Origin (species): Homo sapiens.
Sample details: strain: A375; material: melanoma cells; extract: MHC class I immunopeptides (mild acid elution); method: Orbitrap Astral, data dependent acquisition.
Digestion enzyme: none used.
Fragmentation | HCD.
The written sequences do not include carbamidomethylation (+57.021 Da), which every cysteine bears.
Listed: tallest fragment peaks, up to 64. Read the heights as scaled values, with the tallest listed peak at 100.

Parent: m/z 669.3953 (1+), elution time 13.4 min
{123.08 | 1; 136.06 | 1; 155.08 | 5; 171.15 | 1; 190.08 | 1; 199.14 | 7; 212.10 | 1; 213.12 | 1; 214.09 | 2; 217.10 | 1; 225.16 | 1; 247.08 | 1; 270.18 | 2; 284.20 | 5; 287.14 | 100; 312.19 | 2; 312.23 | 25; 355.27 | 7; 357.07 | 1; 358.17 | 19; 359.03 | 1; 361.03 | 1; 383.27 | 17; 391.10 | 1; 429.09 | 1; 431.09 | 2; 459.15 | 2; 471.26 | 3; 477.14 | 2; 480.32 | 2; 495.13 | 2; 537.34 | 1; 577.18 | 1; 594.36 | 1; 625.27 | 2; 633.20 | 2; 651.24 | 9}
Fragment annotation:
190.08  y_3
287.14  y_4
358.17  y_5
471.26  y_6
199.14  b_2
312.23  b_3
383.27  b_4
480.32  b_5
537.34  b_6
594.36  b_7
171.15  a_2
355.27  a_4
155.08  internal PG
212.10  internal PGG
284.20  internal VLA
Top hit: VVLAPGGG
Probability correct: 99%
PTMs: none
Formula: C30H52N8O9
Precursor error: +3.4 ppm
Explained intensity: 83%
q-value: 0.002
Measured neutral mass: 668.388 Da
Order taken from the database: none